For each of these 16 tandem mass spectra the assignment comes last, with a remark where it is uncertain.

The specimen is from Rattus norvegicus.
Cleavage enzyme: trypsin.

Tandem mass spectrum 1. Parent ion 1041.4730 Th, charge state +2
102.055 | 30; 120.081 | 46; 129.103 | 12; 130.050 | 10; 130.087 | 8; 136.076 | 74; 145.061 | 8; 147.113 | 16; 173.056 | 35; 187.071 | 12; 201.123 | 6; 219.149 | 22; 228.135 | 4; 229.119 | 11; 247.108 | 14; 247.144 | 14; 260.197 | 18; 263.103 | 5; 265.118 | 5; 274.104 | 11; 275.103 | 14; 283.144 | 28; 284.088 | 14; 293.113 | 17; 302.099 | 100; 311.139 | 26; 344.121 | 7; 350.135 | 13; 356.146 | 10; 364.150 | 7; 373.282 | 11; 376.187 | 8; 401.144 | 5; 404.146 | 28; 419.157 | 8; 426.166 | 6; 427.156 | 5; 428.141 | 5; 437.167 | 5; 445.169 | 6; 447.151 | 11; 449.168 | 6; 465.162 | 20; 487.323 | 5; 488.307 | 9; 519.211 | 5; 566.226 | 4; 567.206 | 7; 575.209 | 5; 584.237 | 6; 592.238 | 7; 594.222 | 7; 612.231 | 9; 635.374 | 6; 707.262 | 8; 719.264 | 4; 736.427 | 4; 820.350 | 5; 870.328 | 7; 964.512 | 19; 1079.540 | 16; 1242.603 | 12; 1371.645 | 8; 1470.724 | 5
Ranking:
  DGEYFVEYDGGNTFN(deam)ILK - fairly confident
Ions assigned: 302.10 (b3), 136.08 (imm(Y)), 120.08 (imm(F)), 173.06 (b2), 102.06 (imm(E)), 283.14 (int. YF-CO), 311.14 (int. YF), 219.15 (int. FV-CO), 465.16 (b4), 964.51 (y9), 260.20 (y2), 293.11 (int. EY), 1079.54 (y10), 147.11 (y1), 275.10 (int. EY-H2O), 284.09 (b3-H2O), 247.14 (int. FV), 350.14 (int. GEY), 1242.60 (y11), 187.07 (int. GE), 129.10 (y1-H2O), 229.12 (int. VE), 274.10 (a3), 447.15 (b4-H2O), 373.28 (y3), 488.31 (y4), 612.23 (b5), 130.09 (y1-NH3), 145.06 (a2), 1371.65 (y12), 376.19 (int. FVE), 344.12 (int. DGGN), 594.22 (b5-H2O), 364.15 (int. TFN(deam)), 201.12 (int. VE-CO), 584.24 (a5), 635.37 (y5), 1470.72 (y13), 265.12 (int. EY-CO), 437.17 (a4), 263.10 (int. FN(deam)), 736.43 (y6)

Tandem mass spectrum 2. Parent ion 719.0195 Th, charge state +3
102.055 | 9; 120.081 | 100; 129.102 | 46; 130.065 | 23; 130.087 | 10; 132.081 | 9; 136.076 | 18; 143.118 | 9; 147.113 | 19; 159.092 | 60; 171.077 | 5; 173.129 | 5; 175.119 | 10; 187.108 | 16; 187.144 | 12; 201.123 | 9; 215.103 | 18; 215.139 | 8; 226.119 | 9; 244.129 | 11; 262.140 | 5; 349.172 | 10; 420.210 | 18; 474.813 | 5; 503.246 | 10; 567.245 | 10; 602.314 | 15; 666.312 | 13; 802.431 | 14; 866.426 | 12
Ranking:
  VDVDKLNGDWFSIVM(ox)ASDK - fairly confident
Ions assigned: 120.08 (imm(F)), 159.09 (imm(W)), 129.10 (y1-H2O), 147.11 (y1), 215.10 (b2), 420.21 (y4), 187.11 (a2), 602.31 (y6-CH4SO), 802.43 (y8-CH4SO), 666.31 (y6), 866.43 (y8), 244.13 (y2-H2O), 503.25 (y5-CH4SO), 349.17 (y3), 130.09 (y1-NH3), 567.25 (y5), 201.12 (int. SI), 262.14 (y2), 173.13 (int. SI-CO)

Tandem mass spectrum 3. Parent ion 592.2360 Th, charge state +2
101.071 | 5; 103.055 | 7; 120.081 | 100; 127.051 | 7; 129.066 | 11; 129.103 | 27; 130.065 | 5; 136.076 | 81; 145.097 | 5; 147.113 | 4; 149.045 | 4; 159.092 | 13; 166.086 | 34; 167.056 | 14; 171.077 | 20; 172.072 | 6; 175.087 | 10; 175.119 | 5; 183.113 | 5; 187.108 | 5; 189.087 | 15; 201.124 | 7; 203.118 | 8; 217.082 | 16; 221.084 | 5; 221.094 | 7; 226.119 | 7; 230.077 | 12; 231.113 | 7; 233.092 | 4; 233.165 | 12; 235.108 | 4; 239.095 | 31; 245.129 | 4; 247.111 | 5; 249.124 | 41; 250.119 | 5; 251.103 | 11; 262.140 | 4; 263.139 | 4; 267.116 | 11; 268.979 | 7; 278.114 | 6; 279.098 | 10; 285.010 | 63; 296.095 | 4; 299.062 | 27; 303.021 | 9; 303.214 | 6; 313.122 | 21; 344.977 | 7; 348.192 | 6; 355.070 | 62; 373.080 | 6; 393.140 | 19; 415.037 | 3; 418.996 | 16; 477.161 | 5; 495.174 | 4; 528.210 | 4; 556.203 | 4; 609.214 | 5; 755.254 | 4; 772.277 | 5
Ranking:
  TDYDNYVM(ox)F - fairly confident
Ions assigned: 120.08 (imm(F)), 136.08 (imm(Y)), 249.12 (y2-CH4SO), 166.09 (y1), 313.12 (y2), 393.14 (int. YDN), 217.08 (b2), 189.09 (a2), 348.19 (y3-CH4SO), 609.21 (b5), 772.28 (b6), 477.16 (b4-H2O), 556.20 (int. YDNY), 495.17 (b4), 755.25 (b6-NH3)

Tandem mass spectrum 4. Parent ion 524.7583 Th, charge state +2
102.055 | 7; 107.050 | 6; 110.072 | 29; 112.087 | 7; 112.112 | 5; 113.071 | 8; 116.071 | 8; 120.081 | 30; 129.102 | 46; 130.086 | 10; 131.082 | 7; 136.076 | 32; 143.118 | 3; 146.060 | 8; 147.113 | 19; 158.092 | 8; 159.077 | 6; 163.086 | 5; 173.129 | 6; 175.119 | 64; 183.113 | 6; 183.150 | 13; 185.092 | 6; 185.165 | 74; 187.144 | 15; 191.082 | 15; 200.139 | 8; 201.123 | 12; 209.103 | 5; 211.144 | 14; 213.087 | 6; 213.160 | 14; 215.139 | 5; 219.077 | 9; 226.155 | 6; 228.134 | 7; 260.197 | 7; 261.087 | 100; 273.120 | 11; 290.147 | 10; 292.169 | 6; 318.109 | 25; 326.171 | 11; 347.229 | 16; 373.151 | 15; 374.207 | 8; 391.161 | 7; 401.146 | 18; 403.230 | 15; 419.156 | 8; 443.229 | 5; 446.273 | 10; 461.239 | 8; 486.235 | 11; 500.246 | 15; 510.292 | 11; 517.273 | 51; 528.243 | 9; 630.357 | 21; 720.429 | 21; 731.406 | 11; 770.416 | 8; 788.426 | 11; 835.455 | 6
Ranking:
  YN(-nh3)GTLNLDR - leaning
Ions assigned: 261.09 (b2), 175.12 (y1), 517.27 (y4), 136.08 (imm(Y)), 318.11 (b3), 630.36 (y5), 401.15 (b4-H2O), 403.23 (y3), 187.14 (int. TL-CO), 500.25 (y4-NH3), 731.41 (y6), 788.43 (y7), 273.12 (y2-NH3), 290.15 (y2), 200.14 (int. LN-CO), 419.16 (b4), 158.09 (y1-NH3), 770.42 (y7-H2O), 131.08 (int. GT-CO), 228.13 (int. LN), 391.16 (a4), 112.09 (imm(R-NH3)), 159.08 (int. GT), 443.23 (y8^2), 215.14 (int. TL)

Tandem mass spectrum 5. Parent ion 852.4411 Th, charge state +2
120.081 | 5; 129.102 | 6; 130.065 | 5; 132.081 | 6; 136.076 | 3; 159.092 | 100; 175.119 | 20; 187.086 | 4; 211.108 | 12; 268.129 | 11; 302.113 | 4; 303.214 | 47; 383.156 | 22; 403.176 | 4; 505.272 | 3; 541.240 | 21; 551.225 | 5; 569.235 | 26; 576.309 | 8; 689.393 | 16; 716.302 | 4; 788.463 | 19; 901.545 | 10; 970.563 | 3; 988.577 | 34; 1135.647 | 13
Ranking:
  LN(-nh3)GDWFSIVLASDKR - leaning
Ions assigned: 159.09 (imm(W)), 303.21 (y2), 988.58 (y9), 569.24 (b5), 383.16 (b4), 541.24 (a5), 175.12 (y1), 788.46 (y7), 689.39 (y6), 1135.65 (y10), 211.11 (b2), 268.13 (b3), 901.55 (y8), 576.31 (y5), 120.08 (imm(F)), 551.23 (b5-H2O), 716.30 (b6), 302.11 (int. DW), 505.27 (y4), 970.56 (y9-H2O)

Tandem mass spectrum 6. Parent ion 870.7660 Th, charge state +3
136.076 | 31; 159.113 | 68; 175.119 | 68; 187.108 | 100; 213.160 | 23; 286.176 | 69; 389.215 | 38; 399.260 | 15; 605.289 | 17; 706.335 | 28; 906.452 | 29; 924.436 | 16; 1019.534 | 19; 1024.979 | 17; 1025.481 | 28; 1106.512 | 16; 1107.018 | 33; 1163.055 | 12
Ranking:
  SVVLYTTPTTYIDDITVTTDVDR and a sodium ion in place of a proton (+21.982 Da), position not fixed by the fragments - tentative
Ions assigned: 187.11 (b2), 286.18 (b3), 159.11 (a2), 175.12 (y1), 389.22 (y3), 1107.02 (y19^2 iso1), 136.08 (imm(Y)), 906.45 (y8), 706.34 (y6), 1025.48 (y18^2 iso1), 213.16 (int. VL), 1019.53 (y9), 1024.98 (y18^2), 605.29 (y5), 1106.51 (y19^2), 399.26 (b4), 1163.06 (y20^2)

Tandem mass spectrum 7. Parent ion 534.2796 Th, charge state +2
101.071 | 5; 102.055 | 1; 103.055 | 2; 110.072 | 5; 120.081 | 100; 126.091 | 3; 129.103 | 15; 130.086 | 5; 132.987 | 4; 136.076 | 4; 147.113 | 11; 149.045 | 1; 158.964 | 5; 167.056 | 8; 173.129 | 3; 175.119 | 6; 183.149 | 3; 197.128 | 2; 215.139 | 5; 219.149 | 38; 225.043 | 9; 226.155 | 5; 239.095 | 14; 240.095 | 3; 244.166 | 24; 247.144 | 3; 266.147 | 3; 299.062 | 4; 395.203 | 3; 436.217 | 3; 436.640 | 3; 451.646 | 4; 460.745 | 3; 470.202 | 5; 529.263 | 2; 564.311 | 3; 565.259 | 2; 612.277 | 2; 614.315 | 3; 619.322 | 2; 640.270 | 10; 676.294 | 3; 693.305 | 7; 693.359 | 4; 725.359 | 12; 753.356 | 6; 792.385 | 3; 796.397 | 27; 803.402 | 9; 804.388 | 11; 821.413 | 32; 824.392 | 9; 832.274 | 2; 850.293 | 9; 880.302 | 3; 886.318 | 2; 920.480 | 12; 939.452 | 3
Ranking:
  FVQENLAPK and a sodium ion in place of a proton (+21.982 Da), position not fixed by the fragments - fairly confident
Ions assigned: 120.08 (imm(F)), 219.15 (a2), 821.41 (y7), 796.40 (a7), 244.17 (y2), 129.10 (y1-H2O), 920.48 (y8), 725.36 (a6), 147.11 (y1), 804.39 (y7-NH3), 640.27 (b5), 824.39 (b7), 803.40 (y7-H2O), 753.36 (b6), 226.16 (y2-H2O), 130.09 (y1-NH3), 101.07 (imm(Q)), 693.36 (y6), 460.75 (y8^2), 247.14 (b2), 612.28 (a5)

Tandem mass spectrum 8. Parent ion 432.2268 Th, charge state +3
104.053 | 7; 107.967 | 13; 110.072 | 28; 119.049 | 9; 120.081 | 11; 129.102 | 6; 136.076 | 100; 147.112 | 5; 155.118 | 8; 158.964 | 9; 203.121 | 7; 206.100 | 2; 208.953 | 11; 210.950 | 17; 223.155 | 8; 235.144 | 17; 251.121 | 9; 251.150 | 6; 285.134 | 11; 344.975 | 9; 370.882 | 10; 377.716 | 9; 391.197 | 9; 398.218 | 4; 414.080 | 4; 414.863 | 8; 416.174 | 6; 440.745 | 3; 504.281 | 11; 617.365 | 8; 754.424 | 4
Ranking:
  YVMFHLIN(-nh3)FK - leaning
Ions assigned: 136.08 (imm(Y)), 110.07 (imm(H)), 235.14 (a2), 285.13 (int. FH), 120.08 (imm(F)), 504.28 (y4), 391.20 (y3), 377.72 (y6^2), 617.37 (y5), 223.16 (int. HL-CO), 104.05 (imm(M)), 251.15 (int. HL), 416.17 (int. MFH), 129.10 (y1-H2O), 147.11 (y1), 398.22 (int. FHL), 754.42 (y6)

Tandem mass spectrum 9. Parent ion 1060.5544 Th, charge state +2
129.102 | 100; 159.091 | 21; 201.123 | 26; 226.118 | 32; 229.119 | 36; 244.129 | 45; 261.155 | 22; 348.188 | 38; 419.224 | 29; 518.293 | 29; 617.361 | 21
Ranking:
  LDVDKLNGDWFSIVVASNK - fairly confident
Ions assigned: 129.10 (y1-H2O), 244.13 (y2-NH3), 348.19 (y3), 229.12 (b2), 518.29 (y5), 419.22 (y4), 201.12 (a2), 261.16 (y2), 617.36 (y6), 159.09 (imm(W))

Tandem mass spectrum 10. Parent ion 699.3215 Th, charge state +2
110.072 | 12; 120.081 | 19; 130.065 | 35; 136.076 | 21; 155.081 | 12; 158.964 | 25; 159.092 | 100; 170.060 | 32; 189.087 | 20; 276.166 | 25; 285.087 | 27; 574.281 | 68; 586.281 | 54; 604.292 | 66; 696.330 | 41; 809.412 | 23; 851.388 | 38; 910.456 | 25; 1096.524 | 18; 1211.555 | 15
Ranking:
  WDGETLYQETR - confident
Ions assigned: 159.09 (imm(W)), 696.33 (y5), 276.17 (y2), 910.46 (y7), 809.41 (y6), 136.08 (imm(Y)), 1096.52 (y9), 1211.56 (y10)

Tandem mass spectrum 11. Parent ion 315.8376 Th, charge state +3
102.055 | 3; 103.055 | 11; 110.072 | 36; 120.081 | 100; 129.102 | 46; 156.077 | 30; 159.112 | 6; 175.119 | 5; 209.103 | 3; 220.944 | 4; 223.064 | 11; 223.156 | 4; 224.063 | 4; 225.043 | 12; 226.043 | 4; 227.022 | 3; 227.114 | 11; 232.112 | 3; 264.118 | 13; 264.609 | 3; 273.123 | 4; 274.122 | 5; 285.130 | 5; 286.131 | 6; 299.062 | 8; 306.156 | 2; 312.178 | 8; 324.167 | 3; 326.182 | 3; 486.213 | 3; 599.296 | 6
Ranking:
  FAKLC(cam)VAH - confident
Ions assigned: 120.08 (imm(F)), 110.07 (imm(H)), 156.08 (y1), 227.11 (y2), 599.30 (y5), 274.12 (int. LC(cam)), 486.21 (y4), 326.18 (y3), 209.10 (y2-H2O)

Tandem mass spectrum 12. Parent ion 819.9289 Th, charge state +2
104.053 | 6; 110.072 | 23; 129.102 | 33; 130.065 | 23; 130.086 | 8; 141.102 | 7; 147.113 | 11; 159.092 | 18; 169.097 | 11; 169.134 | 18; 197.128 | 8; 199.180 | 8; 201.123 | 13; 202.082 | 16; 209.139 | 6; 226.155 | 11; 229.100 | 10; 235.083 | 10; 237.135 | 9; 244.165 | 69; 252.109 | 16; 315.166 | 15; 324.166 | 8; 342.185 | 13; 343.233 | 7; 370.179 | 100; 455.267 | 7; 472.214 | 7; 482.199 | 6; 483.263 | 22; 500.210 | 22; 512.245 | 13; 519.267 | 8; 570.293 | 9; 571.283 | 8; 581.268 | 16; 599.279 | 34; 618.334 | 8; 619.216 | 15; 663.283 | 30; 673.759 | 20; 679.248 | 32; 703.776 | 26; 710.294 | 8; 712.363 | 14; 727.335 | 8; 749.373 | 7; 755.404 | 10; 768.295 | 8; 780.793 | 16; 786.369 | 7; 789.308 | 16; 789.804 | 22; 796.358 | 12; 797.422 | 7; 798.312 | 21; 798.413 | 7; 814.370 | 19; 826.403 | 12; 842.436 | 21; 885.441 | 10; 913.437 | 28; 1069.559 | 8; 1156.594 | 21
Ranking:
  C(pyrocam)ILLSNLSSTSHVPK - leaning
Ions assigned: 370.18 (b3), 244.17 (y2), 129.10 (y1-H2O), 110.07 (imm(H)), 483.26 (b4), 842.44 (y8), 1156.59 (y11), 315.17 (int. LSN), 342.19 (a3), 147.11 (y1), 226.16 (y2-H2O), 229.10 (a2), 755.40 (y7), 570.29 (b5), 130.09 (y1-NH3), 324.17 (int. SHV), 1069.56 (y10), 797.42 (b7), 455.27 (a4), 343.23 (y3)

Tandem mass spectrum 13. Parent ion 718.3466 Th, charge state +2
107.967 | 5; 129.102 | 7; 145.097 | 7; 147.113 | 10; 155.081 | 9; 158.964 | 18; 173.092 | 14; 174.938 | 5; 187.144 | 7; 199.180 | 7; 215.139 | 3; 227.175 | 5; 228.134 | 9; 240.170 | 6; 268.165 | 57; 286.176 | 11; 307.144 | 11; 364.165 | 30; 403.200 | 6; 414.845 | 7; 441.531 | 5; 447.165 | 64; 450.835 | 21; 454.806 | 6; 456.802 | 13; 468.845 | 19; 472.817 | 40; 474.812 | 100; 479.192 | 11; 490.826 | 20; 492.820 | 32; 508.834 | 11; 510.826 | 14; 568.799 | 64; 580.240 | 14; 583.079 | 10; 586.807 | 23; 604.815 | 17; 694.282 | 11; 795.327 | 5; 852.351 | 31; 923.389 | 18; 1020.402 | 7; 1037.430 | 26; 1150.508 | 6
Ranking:
  ATILNAGTNTDGC(cam)K - confident
Ions assigned: 268.17 (b3-H2O), 852.35 (y8), 364.17 (y3), 1037.43 (y10), 923.39 (y9), 580.24 (y5), 173.09 (b2), 286.18 (b3), 479.19 (y4), 694.28 (y6), 307.14 (y2), 147.11 (y1), 155.08 (b2-H2O), 145.10 (a2), 1020.40 (y10-NH3), 129.10 (y1-H2O), 1150.51 (y11), 795.33 (y7)

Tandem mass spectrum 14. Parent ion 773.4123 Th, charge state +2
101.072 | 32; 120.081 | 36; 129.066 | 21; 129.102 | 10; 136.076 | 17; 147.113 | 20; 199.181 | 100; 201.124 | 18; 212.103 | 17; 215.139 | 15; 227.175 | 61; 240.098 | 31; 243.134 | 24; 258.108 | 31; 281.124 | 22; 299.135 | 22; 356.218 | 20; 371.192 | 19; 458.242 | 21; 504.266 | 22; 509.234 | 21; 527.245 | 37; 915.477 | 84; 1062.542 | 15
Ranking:
  ILEQFPGGSIDLQ(deam)K - fairly confident
Ions assigned: 199.18 (a2), 915.48 (y9), 227.18 (b2), 527.25 (int. PGGSID), 120.08 (imm(F)), 101.07 (imm(Q)), 240.10 (int. EQ-H2O), 258.11 (int. EQ), 243.13 (int. LE), 504.27 (y4), 299.14 (int. PGGS), 458.24 (y9^2), 147.11 (y1), 356.22 (b3), 371.19 (int. LEQ), 201.12 (int. SI), 212.10 (int. PGG), 215.14 (int. LE-CO), 1062.54 (y10), 129.10 (y1-H2O)

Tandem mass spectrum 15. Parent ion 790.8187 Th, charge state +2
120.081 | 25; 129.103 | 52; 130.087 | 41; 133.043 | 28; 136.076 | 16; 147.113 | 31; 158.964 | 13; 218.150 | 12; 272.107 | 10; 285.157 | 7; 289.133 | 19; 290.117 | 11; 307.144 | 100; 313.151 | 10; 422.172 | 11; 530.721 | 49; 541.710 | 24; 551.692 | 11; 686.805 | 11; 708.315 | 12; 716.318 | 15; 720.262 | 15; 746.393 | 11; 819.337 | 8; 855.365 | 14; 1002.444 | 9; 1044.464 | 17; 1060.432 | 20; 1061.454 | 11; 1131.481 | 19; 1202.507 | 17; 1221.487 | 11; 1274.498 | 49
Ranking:
  GSNTC(cam)ELVFEDC(cam)K + a sodium ion in place of a proton (+21.982 Da) (site open) - fairly confident
Ions assigned: 307.14 (y2), 129.10 (y1-H2O), 1274.50 (b11), 130.09 (y1-NH3), 147.11 (y1), 133.04 (imm(C(cam))), 120.08 (imm(F)), 289.13 (y2-H2O), 720.26 (y5), 1221.49 (y9), 1061.45 (y8), 422.17 (y3), 290.12 (y2-NH3), 819.34 (y6)

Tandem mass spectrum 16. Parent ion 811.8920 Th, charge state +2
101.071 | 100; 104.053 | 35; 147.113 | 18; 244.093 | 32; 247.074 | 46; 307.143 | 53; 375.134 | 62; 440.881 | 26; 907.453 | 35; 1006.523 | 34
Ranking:
  MDQLEVGSELTLC(cam)K - fairly confident
Ions assigned: 101.07 (imm(Q)), 375.13 (b3), 307.14 (y2), 247.07 (b2), 104.05 (imm(M)), 907.45 (y8), 1006.52 (y9), 244.09 (int. DQ), 147.11 (y1)